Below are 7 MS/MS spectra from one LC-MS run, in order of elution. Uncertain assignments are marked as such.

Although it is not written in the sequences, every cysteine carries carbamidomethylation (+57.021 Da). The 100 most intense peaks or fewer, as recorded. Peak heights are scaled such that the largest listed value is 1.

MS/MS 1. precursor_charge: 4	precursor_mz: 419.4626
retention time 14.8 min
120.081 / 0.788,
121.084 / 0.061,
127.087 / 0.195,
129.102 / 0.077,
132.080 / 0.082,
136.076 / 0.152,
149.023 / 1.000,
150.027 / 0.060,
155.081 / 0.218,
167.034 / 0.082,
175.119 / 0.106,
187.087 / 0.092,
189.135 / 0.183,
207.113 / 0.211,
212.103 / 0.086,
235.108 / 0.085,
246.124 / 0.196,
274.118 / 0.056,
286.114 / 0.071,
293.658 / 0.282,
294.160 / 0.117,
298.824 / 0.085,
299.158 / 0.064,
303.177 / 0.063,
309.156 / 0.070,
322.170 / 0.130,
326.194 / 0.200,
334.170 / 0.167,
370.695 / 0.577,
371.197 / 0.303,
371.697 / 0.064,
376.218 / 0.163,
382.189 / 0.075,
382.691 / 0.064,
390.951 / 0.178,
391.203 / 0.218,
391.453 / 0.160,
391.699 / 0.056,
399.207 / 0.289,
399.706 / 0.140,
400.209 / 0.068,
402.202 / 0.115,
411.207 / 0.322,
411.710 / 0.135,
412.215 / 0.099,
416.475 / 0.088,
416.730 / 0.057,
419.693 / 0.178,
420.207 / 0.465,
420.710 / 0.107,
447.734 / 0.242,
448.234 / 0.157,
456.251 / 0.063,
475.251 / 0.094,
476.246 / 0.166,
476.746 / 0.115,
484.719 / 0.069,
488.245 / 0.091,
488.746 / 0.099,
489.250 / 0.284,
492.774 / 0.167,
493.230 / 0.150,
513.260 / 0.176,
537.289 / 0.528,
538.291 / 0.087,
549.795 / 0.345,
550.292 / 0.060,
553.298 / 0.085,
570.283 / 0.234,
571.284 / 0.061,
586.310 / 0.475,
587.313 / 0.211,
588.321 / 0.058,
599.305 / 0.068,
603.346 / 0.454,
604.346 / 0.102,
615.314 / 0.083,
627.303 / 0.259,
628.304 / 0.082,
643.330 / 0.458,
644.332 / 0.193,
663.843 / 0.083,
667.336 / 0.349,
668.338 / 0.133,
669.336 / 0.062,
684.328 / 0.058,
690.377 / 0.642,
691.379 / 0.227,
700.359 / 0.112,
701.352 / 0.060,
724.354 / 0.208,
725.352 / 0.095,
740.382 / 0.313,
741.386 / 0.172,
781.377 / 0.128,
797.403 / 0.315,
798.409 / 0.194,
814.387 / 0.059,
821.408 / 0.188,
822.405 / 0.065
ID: GGPMR(me)GGPGPGPGPYHR(me)
Assignment confidence: 85%
Alternatives: none close
Explained peaks: 136.08 [immonium Y], 189.14 [y1+], 212.10 [b3+], 293.66 [y4++], 294.16 [y4++ 13C], 298.82 [y8+++], 299.16 [y8+++ 13C], 309.16 [int. GPGP], 322.17 [y5++], 326.19 [y2+], 370.70 [y6++], 371.20 [y6++ 13C], 371.70 [y6++ 13C2], 382.19 [b9-H2O++], 382.69 [b9-H2O++ 13C], 390.95 [y15++++], 391.20 [y15++++ 13C], 391.45 [y15++++ 13C2], 399.21 [y7++], 399.71 [y7++ 13C], 400.21 [y7++ 13C2], 447.73 [y8++], 448.23 [y8++ 13C], 476.25 [y9++], 476.75 [y9++ 13C], 489.25 [y3+], 513.26 [b5+], 570.28 [b6+], 571.28 [b6+ 13C], 586.31 [y4+], 587.31 [y4+ 13C], 588.32 [y4+ 13C2], 599.31 [a7+], 627.30 [b7+], 628.30 [b7+ 13C], 643.33 [y5+], 644.33 [y5+ 13C], 724.35 [b8+], 725.35 [b8+ 13C], 740.38 [y6+], 741.39 [y6+ 13C], 781.38 [b9+], 797.40 [y7+], 798.41 [y7+ 13C]

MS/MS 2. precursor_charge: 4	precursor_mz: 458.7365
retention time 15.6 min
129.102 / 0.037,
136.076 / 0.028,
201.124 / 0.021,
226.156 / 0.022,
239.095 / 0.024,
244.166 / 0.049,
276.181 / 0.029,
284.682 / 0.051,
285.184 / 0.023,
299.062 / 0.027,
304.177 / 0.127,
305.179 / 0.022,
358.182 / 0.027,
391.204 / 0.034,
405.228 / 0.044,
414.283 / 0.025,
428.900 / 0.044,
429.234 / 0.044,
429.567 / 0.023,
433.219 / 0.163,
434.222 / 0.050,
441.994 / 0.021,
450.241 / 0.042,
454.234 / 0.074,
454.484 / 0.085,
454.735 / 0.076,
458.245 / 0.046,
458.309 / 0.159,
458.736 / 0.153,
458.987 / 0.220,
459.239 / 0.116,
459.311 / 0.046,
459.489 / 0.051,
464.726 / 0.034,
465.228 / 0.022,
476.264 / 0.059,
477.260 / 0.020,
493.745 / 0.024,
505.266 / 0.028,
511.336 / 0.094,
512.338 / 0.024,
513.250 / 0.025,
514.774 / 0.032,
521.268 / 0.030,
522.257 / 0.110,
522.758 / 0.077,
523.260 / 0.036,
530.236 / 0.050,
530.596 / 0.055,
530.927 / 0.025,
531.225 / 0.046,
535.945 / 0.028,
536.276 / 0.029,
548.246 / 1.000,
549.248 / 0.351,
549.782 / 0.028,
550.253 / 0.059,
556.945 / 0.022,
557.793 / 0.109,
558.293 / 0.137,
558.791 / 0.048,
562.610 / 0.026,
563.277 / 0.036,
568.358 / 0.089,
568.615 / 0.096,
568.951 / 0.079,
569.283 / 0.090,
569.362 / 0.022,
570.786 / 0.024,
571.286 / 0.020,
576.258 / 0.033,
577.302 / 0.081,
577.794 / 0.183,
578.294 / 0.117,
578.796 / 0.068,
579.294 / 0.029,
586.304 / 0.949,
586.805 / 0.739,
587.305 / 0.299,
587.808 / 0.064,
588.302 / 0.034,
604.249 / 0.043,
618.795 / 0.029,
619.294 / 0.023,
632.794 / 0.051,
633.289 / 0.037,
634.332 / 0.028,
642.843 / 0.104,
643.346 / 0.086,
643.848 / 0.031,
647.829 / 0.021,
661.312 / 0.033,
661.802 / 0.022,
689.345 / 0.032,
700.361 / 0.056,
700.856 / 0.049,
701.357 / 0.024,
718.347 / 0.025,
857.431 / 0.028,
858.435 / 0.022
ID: RFEDLGSR(me)CEGPR(me)PK
Assignment confidence: 90%
Alternatives: none close
Explained peaks: 129.10 [y1-H2O+], 226.16 [y2-H2O+], 244.17 [y2+], 276.18 [a2+], 284.68 [y5++], 285.18 [y5++ 13C], 304.18 [b2+], 305.18 [b2+ 13C], 391.20 [y10+++], 405.23 [a3+], 414.28 [y3+], 428.90 [y11+++], 429.23 [y11+++ 13C], 429.57 [y11+++ 13C2], 433.22 [b3+], 434.22 [b3+ 13C], 454.23 [precursor-H2O++++], 454.48 [precursor-NH3++++], 454.74 [precursor-NH3++++ 13C], 458.74 [precursor++++], 458.99 [precursor++++ 13C], 459.24 [precursor++++ 13C2], 459.49 [precursor++++ 13C3], 511.34 [y4+], 512.34 [y4+ 13C], 530.24 [b4-H2O+], 531.23 [b4-NH3+], 548.25 [b4+], 549.25 [b4+ 13C], 550.25 [b4+ 13C2], 557.79 [y9++], 558.29 [y9++ 13C], 558.79 [y9++ 13C2], 562.61 [b14+++], 568.36 [y5+], 577.30 [y10-H2O++], 577.79 [y10-NH3++], 578.29 [y10-NH3++ 13C], 578.80 [y10-NH3++ 13C2], 579.29 [y10-NH3++ 13C3], 586.30 [y10++], 586.81 [y10++ 13C], 587.31 [y10++ 13C2], 587.81 [y10++ 13C3], 632.79 [b10++], 634.33 [y11-NH3++], 642.84 [y11++], 643.35 [y11++ 13C], 643.85 [y11++ 13C2], 700.36 [y12++], 718.35 [b6+], 857.43 [y7+], 858.44 [y7+ 13C]

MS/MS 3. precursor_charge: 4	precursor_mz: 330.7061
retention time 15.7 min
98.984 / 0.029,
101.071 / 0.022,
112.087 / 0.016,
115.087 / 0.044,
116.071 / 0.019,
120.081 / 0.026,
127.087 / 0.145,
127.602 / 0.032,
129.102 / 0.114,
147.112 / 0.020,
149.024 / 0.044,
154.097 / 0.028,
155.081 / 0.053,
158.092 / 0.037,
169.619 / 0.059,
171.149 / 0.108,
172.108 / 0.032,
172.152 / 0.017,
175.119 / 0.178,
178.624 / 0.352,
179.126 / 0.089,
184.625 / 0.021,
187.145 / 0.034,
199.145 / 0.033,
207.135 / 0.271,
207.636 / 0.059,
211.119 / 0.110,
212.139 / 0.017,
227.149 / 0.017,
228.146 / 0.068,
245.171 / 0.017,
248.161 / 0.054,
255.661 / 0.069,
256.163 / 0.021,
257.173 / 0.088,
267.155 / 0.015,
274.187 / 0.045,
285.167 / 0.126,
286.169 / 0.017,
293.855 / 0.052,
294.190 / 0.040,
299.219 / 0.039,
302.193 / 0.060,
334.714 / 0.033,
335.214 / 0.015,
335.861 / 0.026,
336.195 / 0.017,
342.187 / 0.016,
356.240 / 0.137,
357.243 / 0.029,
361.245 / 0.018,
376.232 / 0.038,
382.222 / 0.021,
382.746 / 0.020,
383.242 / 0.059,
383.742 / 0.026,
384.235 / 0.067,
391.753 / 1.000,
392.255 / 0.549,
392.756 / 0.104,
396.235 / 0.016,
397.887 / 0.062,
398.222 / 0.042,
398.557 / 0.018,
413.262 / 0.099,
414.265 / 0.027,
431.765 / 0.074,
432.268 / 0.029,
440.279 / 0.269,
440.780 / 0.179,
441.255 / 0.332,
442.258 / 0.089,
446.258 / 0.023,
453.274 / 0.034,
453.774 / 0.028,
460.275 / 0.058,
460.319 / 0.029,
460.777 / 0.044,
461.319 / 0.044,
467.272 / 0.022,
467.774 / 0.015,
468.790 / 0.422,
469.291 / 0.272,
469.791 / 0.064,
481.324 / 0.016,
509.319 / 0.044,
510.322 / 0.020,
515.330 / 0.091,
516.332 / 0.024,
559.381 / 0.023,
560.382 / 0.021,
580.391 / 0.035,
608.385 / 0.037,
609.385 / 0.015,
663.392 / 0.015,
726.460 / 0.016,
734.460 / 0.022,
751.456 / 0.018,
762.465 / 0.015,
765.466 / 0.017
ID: GR(me)GVGPPR(me)GALVR
Assignment confidence: 90%
Alternatives: none close
Explained peaks: 112.09 [immonium R-NH3], 127.09 [int. GP-CO], 155.08 [int. GP], 158.09 [y1-NH3+], 175.12 [y1+], 211.12 [b2-NH3+], 228.15 [b2+], 257.17 [a3+], 267.16 [b3-H2O+], 274.19 [y2+], 285.17 [b3+], 286.17 [b3+ 13C], 293.86 [y8+++], 294.19 [y8+++ 13C], 334.71 [y6-NH3++], 335.21 [y6-NH3++ 13C], 356.24 [a4+], 357.24 [a4+ 13C], 383.24 [y7-NH3++], 383.74 [y7-NH3++ 13C], 384.24 [b4+], 391.75 [y7++], 392.26 [y7++ 13C], 392.76 [y7++ 13C2], 396.24 [int. PR(me)GA], 413.26 [a5+], 414.27 [a5+ 13C], 431.77 [y8-NH3++], 432.27 [y8-NH3++ 13C], 440.28 [y8++], 440.78 [y8++ 13C], 441.26 [b5+], 442.26 [b5+ 13C], 460.28 [y9-NH3++], 460.78 [y9-NH3++ 13C], 467.27 [b10++], 467.77 [b10++ 13C], 468.79 [y9++], 469.29 [y9++ 13C], 469.79 [y9++ 13C2], 509.32 [int. PR(me)GAL], 510.32 [int. PR(me)GAL 13C], 515.33 [y5+], 516.33 [y5+ 13C], 608.39 [int. PR(me)GALV], 609.39 [int. PR(me)GALV 13C], 765.47 [y7-NH3+]

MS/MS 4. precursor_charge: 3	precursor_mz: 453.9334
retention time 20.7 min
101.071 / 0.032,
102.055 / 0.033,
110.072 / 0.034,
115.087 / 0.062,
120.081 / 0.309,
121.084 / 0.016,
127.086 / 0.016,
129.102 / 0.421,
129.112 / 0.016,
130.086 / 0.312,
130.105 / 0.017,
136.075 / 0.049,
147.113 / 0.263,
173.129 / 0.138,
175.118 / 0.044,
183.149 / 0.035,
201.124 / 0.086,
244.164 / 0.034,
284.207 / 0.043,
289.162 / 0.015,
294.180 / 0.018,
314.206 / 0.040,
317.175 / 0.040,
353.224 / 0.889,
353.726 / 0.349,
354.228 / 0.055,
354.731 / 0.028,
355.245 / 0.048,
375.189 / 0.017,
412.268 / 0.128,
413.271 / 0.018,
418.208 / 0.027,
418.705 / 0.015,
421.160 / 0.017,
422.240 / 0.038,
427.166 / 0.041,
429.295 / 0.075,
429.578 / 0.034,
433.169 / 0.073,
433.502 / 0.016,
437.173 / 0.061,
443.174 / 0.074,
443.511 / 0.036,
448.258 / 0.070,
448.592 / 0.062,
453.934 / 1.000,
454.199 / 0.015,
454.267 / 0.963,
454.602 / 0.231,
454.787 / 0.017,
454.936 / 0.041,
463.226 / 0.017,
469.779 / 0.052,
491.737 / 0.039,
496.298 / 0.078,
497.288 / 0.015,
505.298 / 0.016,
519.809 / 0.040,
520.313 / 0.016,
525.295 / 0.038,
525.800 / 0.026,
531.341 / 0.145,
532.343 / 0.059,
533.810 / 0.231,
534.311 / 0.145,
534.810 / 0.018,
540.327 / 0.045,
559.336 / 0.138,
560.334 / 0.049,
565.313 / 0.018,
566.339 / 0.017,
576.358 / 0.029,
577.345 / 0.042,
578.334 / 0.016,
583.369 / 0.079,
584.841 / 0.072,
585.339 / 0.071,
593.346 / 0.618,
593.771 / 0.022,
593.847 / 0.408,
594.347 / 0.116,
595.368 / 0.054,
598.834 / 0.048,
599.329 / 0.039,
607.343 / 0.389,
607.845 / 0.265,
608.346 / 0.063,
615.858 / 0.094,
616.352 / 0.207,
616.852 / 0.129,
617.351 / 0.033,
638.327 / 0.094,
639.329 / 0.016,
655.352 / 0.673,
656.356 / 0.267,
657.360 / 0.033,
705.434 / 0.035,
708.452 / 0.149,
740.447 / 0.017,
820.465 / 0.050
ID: R(me)IAGQDLR(me)AGFK
Assignment confidence: 90%
Alternatives: none close
Explained peaks: 101.07 [immonium Q], 120.08 [immonium F], 121.08 [immonium F 13C], 129.10 [y1-H2O+], 130.09 [y1-NH3+], 130.11 [y1-H2O+ 13C], 147.11 [y1+], 284.21 [b2+], 294.18 [y2+], 353.22 [y6++], 353.73 [y6++ 13C], 354.23 [y6++ 13C2], 354.73 [y6++ 13C3], 355.25 [b3+], 412.27 [b4+], 413.27 [b4+ 13C], 422.24 [y4+], 448.26 [precursor-NH3+++], 448.59 [precursor-NH3+++ 13C], 453.93 [precursor+++], 454.27 [precursor+++ 13C], 454.60 [precursor+++ 13C2], 454.94 [precursor+++ 13C3], 469.78 [b8++], 496.30 [b9-H2O++], 505.30 [b9++], 525.30 [b10-NH3++], 525.80 [b10-NH3++ 13C], 533.81 [b10++], 534.31 [b10++ 13C], 534.81 [b10++ 13C2], 540.33 [b5+], 598.83 [b11-NH3++], 607.34 [b11++], 607.85 [b11++ 13C], 608.35 [b11++ 13C2], 638.33 [b6-NH3+], 639.33 [b6-NH3+ 13C], 655.35 [b6+], 656.36 [b6+ 13C], 657.36 [b6+ 13C2], 705.43 [y6+], 820.47 [y7+]

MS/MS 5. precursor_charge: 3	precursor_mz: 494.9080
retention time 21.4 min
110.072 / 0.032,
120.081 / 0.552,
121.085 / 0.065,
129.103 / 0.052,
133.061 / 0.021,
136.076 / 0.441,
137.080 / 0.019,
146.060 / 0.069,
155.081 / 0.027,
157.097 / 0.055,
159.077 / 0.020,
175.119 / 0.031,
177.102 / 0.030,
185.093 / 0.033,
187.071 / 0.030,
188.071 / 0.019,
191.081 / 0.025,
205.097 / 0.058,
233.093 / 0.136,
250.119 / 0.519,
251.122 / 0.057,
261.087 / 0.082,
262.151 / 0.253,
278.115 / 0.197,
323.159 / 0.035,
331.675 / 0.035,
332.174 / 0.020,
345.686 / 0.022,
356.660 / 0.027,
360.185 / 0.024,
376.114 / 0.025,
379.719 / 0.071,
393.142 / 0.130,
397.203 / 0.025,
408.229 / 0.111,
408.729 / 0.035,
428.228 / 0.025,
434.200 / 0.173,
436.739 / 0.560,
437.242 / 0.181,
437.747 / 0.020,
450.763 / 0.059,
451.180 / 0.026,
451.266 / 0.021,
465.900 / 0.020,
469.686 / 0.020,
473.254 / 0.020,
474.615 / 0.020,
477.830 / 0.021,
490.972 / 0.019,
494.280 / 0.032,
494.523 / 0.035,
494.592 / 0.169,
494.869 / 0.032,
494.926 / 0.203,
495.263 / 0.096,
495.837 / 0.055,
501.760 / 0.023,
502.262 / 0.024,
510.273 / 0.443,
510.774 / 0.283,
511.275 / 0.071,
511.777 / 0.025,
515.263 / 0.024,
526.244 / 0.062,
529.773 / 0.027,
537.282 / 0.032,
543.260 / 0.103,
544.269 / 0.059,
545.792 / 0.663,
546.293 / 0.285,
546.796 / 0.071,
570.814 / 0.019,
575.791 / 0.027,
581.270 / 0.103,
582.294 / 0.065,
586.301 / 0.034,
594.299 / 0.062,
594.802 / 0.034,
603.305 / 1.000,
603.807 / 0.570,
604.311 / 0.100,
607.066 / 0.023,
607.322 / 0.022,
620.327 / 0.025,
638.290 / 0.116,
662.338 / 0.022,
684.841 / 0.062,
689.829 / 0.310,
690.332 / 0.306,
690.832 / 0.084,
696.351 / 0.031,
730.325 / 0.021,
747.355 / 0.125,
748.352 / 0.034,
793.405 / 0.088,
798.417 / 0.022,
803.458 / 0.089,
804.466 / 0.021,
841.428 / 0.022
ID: NYDAFGGPSTGR(me2)GR
Assignment confidence: 80%
Alternatives: none close
Explained peaks: 120.08 [immonium F], 121.09 [immonium F 13C], 136.08 [immonium Y], 137.08 [immonium Y 13C], 155.08 [int. GP], 157.10 [int. PS-CO], 159.08 [int. TG], 175.12 [y1+], 177.10 [int. FG-CO], 185.09 [int. PS], 187.07 [int. DA], 205.10 [int. FG], 250.12 [a2+], 251.12 [a2+ 13C], 261.09 [b2-NH3+], 278.12 [b2+], 376.11 [b3-NH3+], 379.72 [y7++], 393.14 [b3+], 408.23 [y8++], 408.73 [y8++ 13C], 428.23 [y9-NH3++], 436.74 [y9++], 437.24 [y9++ 13C], 437.75 [y9++ 13C2], 501.76 [y10-NH3++], 502.26 [y10-NH3++ 13C], 510.27 [y10++], 510.77 [y10++ 13C], 511.28 [y10++ 13C2], 511.78 [y10++ 13C3], 537.28 [y11-NH3++], 545.79 [y11++], 546.29 [y11++ 13C], 546.80 [y11++ 13C2], 594.30 [y12-H2O++], 594.80 [y12-H2O++ 13C], 603.31 [y12++], 603.81 [y12++ 13C], 604.31 [y12++ 13C2], 684.84 [y13++], 798.42 [y8-NH3+]

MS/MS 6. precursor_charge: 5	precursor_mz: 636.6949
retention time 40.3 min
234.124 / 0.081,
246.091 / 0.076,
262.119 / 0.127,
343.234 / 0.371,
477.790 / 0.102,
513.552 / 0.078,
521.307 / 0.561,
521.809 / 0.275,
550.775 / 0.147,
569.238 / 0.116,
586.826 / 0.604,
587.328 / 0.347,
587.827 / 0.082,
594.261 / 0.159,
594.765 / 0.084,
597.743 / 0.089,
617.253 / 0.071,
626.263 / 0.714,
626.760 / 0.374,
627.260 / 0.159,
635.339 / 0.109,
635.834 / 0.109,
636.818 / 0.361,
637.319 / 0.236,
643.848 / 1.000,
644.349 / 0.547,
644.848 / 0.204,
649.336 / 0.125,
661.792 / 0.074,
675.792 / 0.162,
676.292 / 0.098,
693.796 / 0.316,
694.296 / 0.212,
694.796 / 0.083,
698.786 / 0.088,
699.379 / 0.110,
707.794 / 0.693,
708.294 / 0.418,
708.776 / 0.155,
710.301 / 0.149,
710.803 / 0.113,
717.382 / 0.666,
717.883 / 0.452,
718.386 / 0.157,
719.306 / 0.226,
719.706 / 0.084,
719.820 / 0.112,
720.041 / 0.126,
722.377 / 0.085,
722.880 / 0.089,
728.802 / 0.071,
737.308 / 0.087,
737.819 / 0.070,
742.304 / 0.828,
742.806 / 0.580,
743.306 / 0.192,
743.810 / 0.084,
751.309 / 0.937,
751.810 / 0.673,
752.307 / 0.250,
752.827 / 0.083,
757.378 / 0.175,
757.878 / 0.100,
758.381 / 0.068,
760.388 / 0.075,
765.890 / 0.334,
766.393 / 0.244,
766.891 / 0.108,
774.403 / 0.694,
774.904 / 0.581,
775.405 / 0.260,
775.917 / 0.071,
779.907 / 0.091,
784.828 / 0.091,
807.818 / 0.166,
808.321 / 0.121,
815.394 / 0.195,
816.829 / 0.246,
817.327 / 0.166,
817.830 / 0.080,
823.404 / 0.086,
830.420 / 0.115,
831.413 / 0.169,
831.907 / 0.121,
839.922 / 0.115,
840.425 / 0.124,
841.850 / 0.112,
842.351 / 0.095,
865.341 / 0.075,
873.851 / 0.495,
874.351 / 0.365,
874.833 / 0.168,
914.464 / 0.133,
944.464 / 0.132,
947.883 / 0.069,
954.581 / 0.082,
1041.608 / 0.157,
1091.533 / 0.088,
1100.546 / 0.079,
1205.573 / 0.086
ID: GPPSR(me)GGHM(ox)DDGGYSMNFNMSSSR(me)GPLPVK
Assignment confidence: 35%
Alternatives: none close
Explained peaks: 234.12 [b3-H2O+], 246.09 [int. MN], 262.12 [int. NF], 343.23 [y3+], 477.79 [y9++], 521.31 [y10++], 521.81 [y10++ 13C], 569.24 [b11++], 586.83 [y11++], 587.33 [y11++ 13C], 587.83 [y11++ 13C2], 617.25 [b13-H2O++], 626.26 [b13++], 626.76 [b13++ 13C], 627.26 [b13++ 13C2], 643.85 [y12++], 644.35 [y12++ 13C], 644.85 [y12++ 13C2], 698.79 [b14-H2O++], 707.79 [b14++], 708.29 [b14++ 13C], 717.38 [y13++], 717.88 [y13++ 13C], 718.39 [y13++ 13C2], 742.30 [b15-H2O++], 742.81 [b15-H2O++ 13C], 743.31 [b15-H2O++ 13C2], 743.81 [b15-H2O++ 13C3], 751.31 [b15++], 751.81 [b15++ 13C], 752.31 [b15++ 13C2], 760.39 [b8+], 765.89 [y14-NH3++], 766.39 [y14-NH3++ 13C], 766.89 [y14-NH3++ 13C2], 774.40 [y14++], 774.90 [y14++ 13C], 775.41 [y14++ 13C2], 807.82 [b16-H2O++], 808.32 [b16-H2O++ 13C], 816.83 [b16++], 817.33 [b16++ 13C], 817.83 [b16++ 13C2], 831.41 [y15-NH3++], 839.92 [y15++], 840.43 [y15++ 13C], 865.34 [b17-NH3++], 873.85 [b17++], 874.35 [b17++ 13C], 954.58 [y9+], 1041.61 [y10+]

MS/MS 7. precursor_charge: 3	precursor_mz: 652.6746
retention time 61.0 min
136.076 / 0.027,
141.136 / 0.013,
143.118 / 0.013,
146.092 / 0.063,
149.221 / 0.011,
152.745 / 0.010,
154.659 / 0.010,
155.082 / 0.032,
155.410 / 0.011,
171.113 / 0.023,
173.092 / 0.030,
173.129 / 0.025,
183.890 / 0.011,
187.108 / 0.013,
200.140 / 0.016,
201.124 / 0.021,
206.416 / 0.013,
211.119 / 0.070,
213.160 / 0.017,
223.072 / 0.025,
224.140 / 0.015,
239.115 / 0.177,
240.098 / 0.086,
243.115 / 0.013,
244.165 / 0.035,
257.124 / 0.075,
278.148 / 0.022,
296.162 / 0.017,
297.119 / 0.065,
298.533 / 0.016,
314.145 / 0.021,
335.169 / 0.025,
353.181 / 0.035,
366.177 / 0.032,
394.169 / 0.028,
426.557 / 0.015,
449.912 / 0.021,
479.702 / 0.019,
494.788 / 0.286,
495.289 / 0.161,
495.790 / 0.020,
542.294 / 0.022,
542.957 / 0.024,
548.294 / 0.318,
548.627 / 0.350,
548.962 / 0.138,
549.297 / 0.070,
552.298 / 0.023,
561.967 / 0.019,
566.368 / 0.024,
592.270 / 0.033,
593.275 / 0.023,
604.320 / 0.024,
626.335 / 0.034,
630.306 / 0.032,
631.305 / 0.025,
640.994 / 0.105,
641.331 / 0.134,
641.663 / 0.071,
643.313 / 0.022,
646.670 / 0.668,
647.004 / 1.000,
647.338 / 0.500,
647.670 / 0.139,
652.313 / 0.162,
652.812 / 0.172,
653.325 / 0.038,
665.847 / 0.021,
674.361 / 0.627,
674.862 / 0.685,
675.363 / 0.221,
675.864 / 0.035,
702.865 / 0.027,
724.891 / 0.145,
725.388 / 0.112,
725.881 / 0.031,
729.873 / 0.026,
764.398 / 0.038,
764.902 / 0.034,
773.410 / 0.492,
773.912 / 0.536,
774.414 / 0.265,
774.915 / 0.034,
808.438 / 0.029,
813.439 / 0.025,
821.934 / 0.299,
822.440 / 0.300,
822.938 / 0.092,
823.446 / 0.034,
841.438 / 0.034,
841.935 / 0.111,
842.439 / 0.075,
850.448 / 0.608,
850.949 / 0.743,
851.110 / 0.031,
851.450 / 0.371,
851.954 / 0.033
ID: QQGPPTPFDFLGR(me2)AGSPR
Assignment confidence: 30%
Alternatives: none close
Explained peaks: 143.12 [int. LG-CO], 155.08 [int. GP], 171.11 [int. LG], 239.12 [b2-H2O+], 240.10 [b2-NH3+], 257.12 [b2+], 278.15 [int. PPT-H2O], 296.16 [int. PPT], 297.12 [b3-NH3+], 314.15 [b3+], 353.18 [int. GPPT], 394.17 [b4-NH3+], 494.79 [y9++], 495.29 [y9++ 13C], 495.79 [y9++ 13C2], 548.29 [y15+++], 548.63 [y15+++ 13C], 548.96 [y15+++ 13C2], 549.30 [y15+++ 13C3], 552.30 [y10++], 592.27 [b6-NH3+], 593.28 [b6-NH3+ 13C], 646.67 [precursor-H2O+++], 647.00 [precursor-NH3+++], 647.34 [precursor-NH3+++ 13C], 647.67 [precursor-NH3+++ 13C2], 665.85 [y12-NH3++], 674.36 [y12++], 674.86 [y12++ 13C], 675.36 [y12++ 13C2], 675.86 [y12++ 13C3], 724.89 [y13++], 725.39 [y13++ 13C], 764.40 [y14-H2O++], 764.90 [y14-H2O++ 13C], 773.41 [y14++], 773.91 [y14++ 13C], 774.41 [y14++ 13C2], 774.92 [y14++ 13C3], 821.93 [y15++], 822.44 [y15++ 13C], 822.94 [y15++ 13C2], 823.45 [y15++ 13C3], 841.44 [y16-H2O++], 841.94 [y16-NH3++], 842.44 [y16-NH3++ 13C], 850.45 [y16++], 850.95 [y16++ 13C], 851.45 [y16++ 13C2], 851.95 [y16++ 13C3]

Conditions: Biological source: Homo sapiens. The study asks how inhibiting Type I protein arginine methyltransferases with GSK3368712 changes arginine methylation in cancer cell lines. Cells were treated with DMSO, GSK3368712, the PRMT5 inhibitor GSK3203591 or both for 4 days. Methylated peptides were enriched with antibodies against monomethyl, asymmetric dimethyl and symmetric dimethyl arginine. Digestion: trypsin. Fragmentation used: HCD.